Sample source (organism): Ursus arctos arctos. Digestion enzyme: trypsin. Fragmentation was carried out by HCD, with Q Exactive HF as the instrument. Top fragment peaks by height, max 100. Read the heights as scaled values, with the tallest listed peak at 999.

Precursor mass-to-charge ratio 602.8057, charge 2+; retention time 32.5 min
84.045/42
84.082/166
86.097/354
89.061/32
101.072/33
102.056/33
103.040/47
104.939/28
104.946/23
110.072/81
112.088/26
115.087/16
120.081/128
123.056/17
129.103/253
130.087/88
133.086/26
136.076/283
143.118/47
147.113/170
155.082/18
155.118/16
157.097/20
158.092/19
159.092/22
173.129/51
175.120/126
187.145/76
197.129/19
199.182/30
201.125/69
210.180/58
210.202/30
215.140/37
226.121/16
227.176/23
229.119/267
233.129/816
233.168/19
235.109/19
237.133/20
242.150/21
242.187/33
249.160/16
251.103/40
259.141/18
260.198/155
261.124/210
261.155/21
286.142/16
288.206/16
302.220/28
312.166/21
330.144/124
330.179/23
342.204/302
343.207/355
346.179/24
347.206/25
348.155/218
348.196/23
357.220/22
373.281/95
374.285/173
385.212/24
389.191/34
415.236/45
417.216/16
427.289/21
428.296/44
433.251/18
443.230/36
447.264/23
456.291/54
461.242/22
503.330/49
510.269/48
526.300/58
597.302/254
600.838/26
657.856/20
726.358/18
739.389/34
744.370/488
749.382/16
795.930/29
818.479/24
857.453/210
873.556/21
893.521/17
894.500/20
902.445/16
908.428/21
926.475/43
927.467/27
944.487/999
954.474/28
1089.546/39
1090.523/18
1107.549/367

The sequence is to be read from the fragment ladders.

Precursor (2+) at m/z 602.8057: neutral mass 1203.597 Da.

The y series goes from the C-terminus, and its starting value is water plus a proton (19.018):
y1 175.120: +156.102 = R
y3 347.206: +172.086 = a gap, perhaps A + T
y4 510.269: +163.063 = Y
y5 597.302: +87.033 = S
y6 744.370: +147.068 = F
y7 857.453: +113.083 = L/I
y8 944.487: +87.034 = S
y9 1107.549: +163.062 = Y
Subtracting the last y ion from MH+: 97.06 = P

Reading from the N-terminal end, the b series starts at a proton (1.007):
b2 261.124: +260.117 = a gap, perhaps L/I + M(+15.99), or P + Y
b3 348.155: +87.031 = S
b4 461.242: +113.087 = L/I

These singly charged ions give only part of the sequence: PYSLFSY[172.086]R. Mass does not tell L from I, so L stands for either.

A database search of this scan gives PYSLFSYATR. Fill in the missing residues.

Gap 172.086 -> AT (172.085)
Whole peptide: calculated 1203.592 Da, measured 1203.597.

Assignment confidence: 0.99
What each peak is: 944.49 (y8), 233.13 (a2), 744.37 (y6), 1107.55 (y9), 86.10 (imm. L/I), 136.08 (imm. Y), 597.30 (y5), 348.16 (b3), 261.12 (b2), 857.45 (y7), 120.08 (imm. F), 175.12 (y1), 330.14 (b3-H2O), 201.13 (int SL), 173.13 (int SL-CO), 510.27 (y4), 926.48 (y8-H2O), 251.10 (int YS), 1089.55 (y9-H2O), 443.23 (b4-H2O), 927.47 (y8-NH3), 112.09 (imm. R-NH3), 347.21 (y3), 330.18 (y3-NH3), 461.24 (b4), 158.09 (y1-NH3), 235.11 (int FS), 259.14 (y2-NH3), 1090.52 (y9-NH3), 726.36 (y6-H2O)